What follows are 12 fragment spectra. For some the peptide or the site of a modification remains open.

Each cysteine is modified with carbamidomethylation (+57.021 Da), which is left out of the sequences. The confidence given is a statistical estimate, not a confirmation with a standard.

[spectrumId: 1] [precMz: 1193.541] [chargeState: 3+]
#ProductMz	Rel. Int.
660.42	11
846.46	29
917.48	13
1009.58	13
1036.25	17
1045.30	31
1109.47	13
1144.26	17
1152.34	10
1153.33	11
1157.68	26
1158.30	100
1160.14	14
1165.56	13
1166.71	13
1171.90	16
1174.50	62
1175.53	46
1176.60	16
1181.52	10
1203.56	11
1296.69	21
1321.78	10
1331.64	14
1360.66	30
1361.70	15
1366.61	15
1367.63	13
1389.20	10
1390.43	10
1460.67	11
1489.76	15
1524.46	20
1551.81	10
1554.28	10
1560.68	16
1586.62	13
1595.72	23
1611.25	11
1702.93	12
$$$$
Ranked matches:
#1 AVSVDDDVDNSEKEEQQEAESVEQAWEAATLR as its M+1 isotope | 0.90
What each peak is: 660.42: y(6); 846.46: y(7); 917.48: y(8); 1009.58: b(18)++; 1045.30: y(9) or b(19)++; 1109.47: b(20)++; 1153.33: b(21)++; 1157.68: y(20)-H2O++ or y(10)-NH3; 1174.50: y(10); 1175.53: y(10) isotope; 1360.66: y(12); 1361.70: y(12) isotope; 1366.61: b(25)++; 1389.20: y(24)++; 1489.76: y(13); 1524.46: b(27)++; 1560.68: y(14); 1611.25: y(28)++

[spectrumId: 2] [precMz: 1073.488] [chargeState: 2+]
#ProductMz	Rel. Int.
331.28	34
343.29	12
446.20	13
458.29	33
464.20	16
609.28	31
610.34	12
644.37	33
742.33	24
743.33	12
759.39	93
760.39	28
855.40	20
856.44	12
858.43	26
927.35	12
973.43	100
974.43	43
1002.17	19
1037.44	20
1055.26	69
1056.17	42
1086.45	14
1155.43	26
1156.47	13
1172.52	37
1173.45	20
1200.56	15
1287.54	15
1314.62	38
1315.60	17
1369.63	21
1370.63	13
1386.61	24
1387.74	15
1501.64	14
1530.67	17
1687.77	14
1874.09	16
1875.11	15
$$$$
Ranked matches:
#1 AAQETNSENNIDVDSVDAPR as its M+1 isotope | 0.99
What each peak is: 343.29: y(3); 458.29: y(4); 644.37: y(6); 742.33: y(7)-NH3; 743.33: y(7)-NH3 isotope; 759.39: y(7); 760.39: y(7) isotope; 858.43: y(8); 927.35: b(9)-H2O; 973.43: y(9); 974.43: y(9) isotope; 1002.17: y(18)++; 1037.44: y(19)++; 1086.45: y(10); 1155.43: b(11)-NH3; 1156.47: b(11)-NH3 isotope; 1172.52: b(11); 1173.45: b(11) isotope; 1200.56: y(11); 1287.54: b(12); 1314.62: y(12); 1315.60: y(12) isotope; 1369.63: b(13)-NH3; 1370.63: b(13)-NH3 isotope; 1386.61: b(13); 1387.74: b(13) isotope; 1501.64: b(14); 1530.67: y(14); 1687.77: b(16)

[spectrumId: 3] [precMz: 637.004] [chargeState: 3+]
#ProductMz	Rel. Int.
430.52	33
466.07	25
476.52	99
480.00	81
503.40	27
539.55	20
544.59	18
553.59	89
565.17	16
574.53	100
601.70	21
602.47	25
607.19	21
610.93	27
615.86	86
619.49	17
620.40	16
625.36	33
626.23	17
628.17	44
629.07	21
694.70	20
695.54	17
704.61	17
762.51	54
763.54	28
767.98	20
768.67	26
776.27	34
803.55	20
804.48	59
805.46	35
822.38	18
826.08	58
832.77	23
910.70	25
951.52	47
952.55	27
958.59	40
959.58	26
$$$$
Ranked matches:
#1 GGQVHLGLPVFN(+0.98)SVQEAR | 0.98
What each peak is: 430.52: b(9)++; 476.52: y(8)++; 480.00: b(10)++; 503.40: y(4); 544.59: b(11)-H2O++; 553.59: b(11)++; 574.53: y(10)++; 602.47: y(5); 610.93: b(12)++; 762.51: b(8); 763.54: b(8) isotope; 767.98: b(15)++; 804.48: y(7); 805.46: y(7) isotope; 832.77: b(16)++; 951.52: y(8); 952.55: y(8) isotope; 958.59: b(10); 959.58: b(10) isotope

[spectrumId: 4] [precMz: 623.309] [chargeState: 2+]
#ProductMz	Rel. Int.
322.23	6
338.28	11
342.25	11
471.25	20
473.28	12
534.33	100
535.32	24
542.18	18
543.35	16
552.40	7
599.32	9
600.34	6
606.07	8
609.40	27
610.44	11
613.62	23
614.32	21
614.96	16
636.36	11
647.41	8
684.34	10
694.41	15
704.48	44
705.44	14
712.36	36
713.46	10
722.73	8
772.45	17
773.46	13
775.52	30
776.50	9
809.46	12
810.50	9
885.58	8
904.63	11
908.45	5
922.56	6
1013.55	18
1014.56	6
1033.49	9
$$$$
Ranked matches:
#1 PDEEAGIPVYR | 0.99
What each peak is: 338.28: y(2); 342.25: b(3); 471.25: b(4); 534.33: y(4); 535.32: y(4) isotope; 542.18: b(5); 599.32: b(6); 614.32: precursor-H2O++; 647.41: y(5); 684.34: a(7); 694.41: b(7)-H2O; 704.48: y(6); 705.44: y(6) isotope; 712.36: b(7); 713.46: b(7) isotope; 775.52: y(7); 776.50: y(7) isotope; 809.46: b(8); 904.63: y(8); 908.45: b(9); 1033.49: y(9)

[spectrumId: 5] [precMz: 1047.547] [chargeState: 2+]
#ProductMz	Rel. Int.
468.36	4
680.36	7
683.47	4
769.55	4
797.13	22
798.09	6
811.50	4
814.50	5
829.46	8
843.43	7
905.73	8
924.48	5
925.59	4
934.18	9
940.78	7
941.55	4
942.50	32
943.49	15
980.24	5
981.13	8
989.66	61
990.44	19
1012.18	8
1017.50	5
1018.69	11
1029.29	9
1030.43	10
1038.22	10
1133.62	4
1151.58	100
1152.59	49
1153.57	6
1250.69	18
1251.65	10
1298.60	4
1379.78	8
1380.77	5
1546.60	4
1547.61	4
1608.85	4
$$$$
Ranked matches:
#1 LIMQDLEVPDGLTSLGYTK as its M+1 isotope | 0.90
What each peak is: 769.55: y(7); 843.43: b(7); 924.48: b(8)-H2O; 934.18: y(17)++; 942.50: b(8); 943.49: b(8) isotope; 1038.22: precursor-H2O++; 1133.62: y(11)-H2O; 1151.58: y(11); 1152.59: y(11) isotope; 1250.69: y(12); 1251.65: y(12) isotope; 1379.78: y(13); 1380.77: y(13) isotope; 1608.85: b(15)-NH3

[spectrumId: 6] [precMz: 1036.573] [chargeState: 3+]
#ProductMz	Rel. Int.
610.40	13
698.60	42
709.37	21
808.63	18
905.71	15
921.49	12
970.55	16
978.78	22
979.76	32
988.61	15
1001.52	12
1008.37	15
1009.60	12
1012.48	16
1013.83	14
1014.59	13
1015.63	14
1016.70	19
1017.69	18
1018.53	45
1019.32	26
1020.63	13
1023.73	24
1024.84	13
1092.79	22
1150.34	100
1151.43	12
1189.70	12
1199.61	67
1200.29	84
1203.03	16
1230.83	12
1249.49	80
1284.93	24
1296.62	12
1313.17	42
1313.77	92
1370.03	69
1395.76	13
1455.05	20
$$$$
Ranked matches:
#1 VVAVIGAVVDVQ(+0.98)FDDALPQILNALEVKDR | 0.50
#2 VVAVIGAVVDVQFDDALPQILNALEVKDR as its M+1 isotope | 0.25
#3 something else | 0.25
What each peak is for the first candidate: 610.40: b(7); 698.60: b(14)-H2O++ or y(12)++; 709.37: b(8); 808.63: b(9); 905.71: y(16)++ or b(18)++; 1150.34: y(20)++; 1200.29: y(21)++; 1249.49: y(22)++; 1296.62: b(25)++; 1313.77: y(24)++; 1370.03: y(25)++; 1395.76: y(12)

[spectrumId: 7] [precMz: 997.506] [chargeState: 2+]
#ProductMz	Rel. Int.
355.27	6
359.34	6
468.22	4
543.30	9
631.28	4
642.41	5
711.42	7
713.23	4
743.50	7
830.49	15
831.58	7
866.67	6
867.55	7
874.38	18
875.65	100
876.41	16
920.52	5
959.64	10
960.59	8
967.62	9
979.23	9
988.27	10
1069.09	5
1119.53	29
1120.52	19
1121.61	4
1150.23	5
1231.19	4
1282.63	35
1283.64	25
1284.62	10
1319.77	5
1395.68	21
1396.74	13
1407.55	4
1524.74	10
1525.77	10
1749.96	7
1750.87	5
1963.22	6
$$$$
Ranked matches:
#1 KDPQELYCESTVAIIAR as its M+1 isotope | 0.99
What each peak is: 359.34: y(3); 543.30: y(5); 642.41: y(6); 711.42: b(6); 743.50: y(7); 830.49: y(8); 831.58: y(8) isotope; 874.38: b(7); 875.65: y(15)++; 959.64: y(9); 988.27: precursor-H2O++; 1119.53: y(10); 1120.52: y(10) isotope; 1282.63: y(11); 1283.64: y(11) isotope; 1395.68: y(12); 1396.74: y(12) isotope; 1524.74: y(13); 1525.77: y(13) isotope; 1749.96: y(15); 1750.87: y(15) isotope

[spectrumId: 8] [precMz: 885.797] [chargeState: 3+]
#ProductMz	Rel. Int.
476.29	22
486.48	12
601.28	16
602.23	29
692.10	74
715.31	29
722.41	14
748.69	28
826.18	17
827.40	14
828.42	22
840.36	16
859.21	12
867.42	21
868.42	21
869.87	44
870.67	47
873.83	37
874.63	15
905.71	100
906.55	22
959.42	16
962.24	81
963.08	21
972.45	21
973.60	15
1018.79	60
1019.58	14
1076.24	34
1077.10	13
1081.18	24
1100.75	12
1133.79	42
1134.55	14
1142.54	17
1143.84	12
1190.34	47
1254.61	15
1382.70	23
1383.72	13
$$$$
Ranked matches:
#1 QFLDDLLANELPLTVHLMDGLMR as its M+1 isotope | 0.99
What each peak is: 476.29: y(4); 601.28: b(5)-H2O; 602.23: b(5)-NH3; 692.10: y(12)++; 715.31: b(6)-NH3; 722.41: y(6); 748.69: y(13)++; 828.42: b(7)-NH3; 869.87: y(15)++; 905.71: y(16)++; 962.24: y(17)++; 972.45: y(8); 973.60: y(8) isotope; 1018.79: y(18)++; 1076.24: y(19)++; 1081.18: b(19)-H2O++; 1133.79: y(20)++; 1142.54: b(10)-NH3; 1190.34: y(21)++; 1254.61: b(11)-H2O or y(22)-H2O++; 1382.70: y(12); 1383.72: y(12) isotope

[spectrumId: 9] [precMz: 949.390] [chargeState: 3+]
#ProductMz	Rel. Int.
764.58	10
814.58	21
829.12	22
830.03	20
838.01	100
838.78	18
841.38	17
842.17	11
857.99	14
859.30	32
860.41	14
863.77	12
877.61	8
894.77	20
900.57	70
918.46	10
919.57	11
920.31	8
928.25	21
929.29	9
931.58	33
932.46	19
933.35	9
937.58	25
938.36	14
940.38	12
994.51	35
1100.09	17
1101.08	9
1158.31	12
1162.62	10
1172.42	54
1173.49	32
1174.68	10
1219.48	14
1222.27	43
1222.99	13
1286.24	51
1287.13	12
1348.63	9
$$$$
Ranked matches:
#1 GRENESGESPEPTQEGN(+0.98)EDRNEQQE | 0.60
#2 GRENESGESPEPTQEGNEDRN(+0.98)EQQE | 0.20
#3 something else | 0.20
What each peak is for the first candidate: 814.58: b(15)++; 838.01: y(14)++; 841.38: b(8)-H2O; 857.99: b(23)+++; 859.30: b(8); 860.41: b(8) isotope; 900.57: b(17)++ or b(24)+++; 918.46: y(7); 928.25: b(9)-H2O; 929.29: b(9)-H2O isotope; 994.51: y(17)++; 1162.62: y(9); 1172.42: b(11); 1173.49: b(11) isotope; 1219.48: y(10); 1222.27: b(22)++; 1286.24: b(23)++; 1348.63: y(11)

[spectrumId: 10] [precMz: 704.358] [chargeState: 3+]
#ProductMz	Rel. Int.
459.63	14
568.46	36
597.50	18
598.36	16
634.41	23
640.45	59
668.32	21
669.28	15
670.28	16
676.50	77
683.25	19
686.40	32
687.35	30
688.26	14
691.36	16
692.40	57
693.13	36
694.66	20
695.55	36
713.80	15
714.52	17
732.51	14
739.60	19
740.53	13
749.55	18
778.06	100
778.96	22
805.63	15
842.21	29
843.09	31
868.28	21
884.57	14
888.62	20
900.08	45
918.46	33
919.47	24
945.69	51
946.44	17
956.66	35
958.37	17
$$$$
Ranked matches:
#1 QALDEGAFGSPWIVAHIN(+0.98)GK | 0.80
#2 something else | 0.20
What each peak is: 568.46: y(10)++; 640.45: y(6) or y(12)++; 668.32: b(7)-NH3; 713.80: y(13)++; 739.60: y(7); 749.55: y(14)++; 778.06: y(15)++; 900.08: y(17)++; 956.66: y(18)++

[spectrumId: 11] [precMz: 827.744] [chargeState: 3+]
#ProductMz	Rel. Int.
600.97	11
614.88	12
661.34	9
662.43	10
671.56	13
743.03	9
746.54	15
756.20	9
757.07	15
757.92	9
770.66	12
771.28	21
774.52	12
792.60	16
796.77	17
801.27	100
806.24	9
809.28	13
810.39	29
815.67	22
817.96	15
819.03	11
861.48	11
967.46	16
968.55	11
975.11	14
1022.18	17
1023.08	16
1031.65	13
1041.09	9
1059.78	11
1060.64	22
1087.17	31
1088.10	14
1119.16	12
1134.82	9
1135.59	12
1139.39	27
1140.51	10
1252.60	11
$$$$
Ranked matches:
#1 ANDKDSPTTGAGIIDYSIEIGASGK as its M+1 isotope | 0.90
What each peak is: 614.88: b(13)++; 661.34: y(7); 662.43: b(14)-H2O++; 671.56: b(14)++; 774.52: y(8); 801.27: b(16)-H2O++ or a(8); 810.39: b(16)++; 861.48: y(9); 975.11: b(19)++; 1031.65: b(20)++; 1252.60: y(12)

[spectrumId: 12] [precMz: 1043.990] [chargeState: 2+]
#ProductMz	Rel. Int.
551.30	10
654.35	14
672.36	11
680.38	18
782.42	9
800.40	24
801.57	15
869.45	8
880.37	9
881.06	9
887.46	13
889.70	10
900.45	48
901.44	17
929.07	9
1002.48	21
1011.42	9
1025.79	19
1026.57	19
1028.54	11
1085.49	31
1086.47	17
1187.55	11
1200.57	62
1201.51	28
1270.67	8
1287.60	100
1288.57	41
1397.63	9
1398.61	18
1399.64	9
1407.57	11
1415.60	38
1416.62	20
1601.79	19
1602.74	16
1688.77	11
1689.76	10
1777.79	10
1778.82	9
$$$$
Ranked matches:
#1 VLDASWQSN(+0.98)GQGYEQLYK | 0.98
What each peak is: 551.30: y(4); 654.35: b(6)-H2O; 672.36: b(6); 680.38: y(5); 782.42: b(7)-H2O; 800.40: b(7); 869.45: b(8)-H2O; 880.37: y(15)++; 887.46: b(8); 900.45: y(7); 901.44: y(7) isotope; 929.07: y(16)-H2O++; 1002.48: b(9); 1011.42: y(8)-NH3; 1028.54: y(8); 1085.49: y(9); 1086.47: y(9) isotope; 1187.55: b(11); 1200.57: y(10); 1201.51: y(10) isotope; 1270.67: y(11)-NH3; 1287.60: y(11); 1288.57: y(11) isotope; 1397.63: y(12)-H2O; 1398.61: y(12)-NH3; 1399.64: y(12)-NH3 isotope; 1407.57: b(13); 1415.60: y(12); 1416.62: y(12) isotope; 1601.79: y(13); 1602.74: y(13) isotope; 1688.77: y(14); 1689.76: y(14) isotope; 1777.79: b(16); 1778.82: b(16) isotope

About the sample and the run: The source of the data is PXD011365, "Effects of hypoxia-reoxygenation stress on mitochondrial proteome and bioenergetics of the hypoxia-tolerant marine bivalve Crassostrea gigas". Sampled organism(s): Magallana gigas. Digestion of the proteins employed trypsin. Fragment m/z values are accurate only to about 0.5.